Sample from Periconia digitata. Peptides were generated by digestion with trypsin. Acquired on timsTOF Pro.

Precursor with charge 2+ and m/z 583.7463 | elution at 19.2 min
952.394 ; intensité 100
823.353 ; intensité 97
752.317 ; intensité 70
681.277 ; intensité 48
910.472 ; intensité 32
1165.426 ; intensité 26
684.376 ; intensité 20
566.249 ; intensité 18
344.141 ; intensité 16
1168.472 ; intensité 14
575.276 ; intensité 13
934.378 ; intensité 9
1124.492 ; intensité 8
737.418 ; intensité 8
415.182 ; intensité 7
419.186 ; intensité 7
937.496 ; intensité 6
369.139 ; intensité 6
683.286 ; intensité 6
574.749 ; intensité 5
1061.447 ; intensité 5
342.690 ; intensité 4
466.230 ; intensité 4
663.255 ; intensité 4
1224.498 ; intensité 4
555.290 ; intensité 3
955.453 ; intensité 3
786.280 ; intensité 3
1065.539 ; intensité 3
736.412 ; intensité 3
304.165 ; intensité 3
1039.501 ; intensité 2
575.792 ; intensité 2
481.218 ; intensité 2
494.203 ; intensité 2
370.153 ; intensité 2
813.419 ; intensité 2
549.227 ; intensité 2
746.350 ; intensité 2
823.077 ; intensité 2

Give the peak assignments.
304.165 [y2]; 344.141 [b3]; 415.182 [b4]; 419.186 [y3]; 549.227 [y4-NH3]; 566.249 [y4]; 574.749 [precursor-H2O++]; 681.277 [y5]; 752.317 [y6]; 823.353 [y7]; 934.378 [y8-H2O]; 952.394 [y8]

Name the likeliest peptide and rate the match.
DVEAADFDER
Match probability: 99%

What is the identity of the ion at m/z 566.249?
The identity of the m/z 566.249 peak is y4: the last 4 residues (FDER), charge 1+.

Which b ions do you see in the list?
b3 and b4.

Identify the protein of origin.
Carboxypeptidase (PDIGIT_LOCUS11852, A0A9W4XPC2), residues 579 to 588.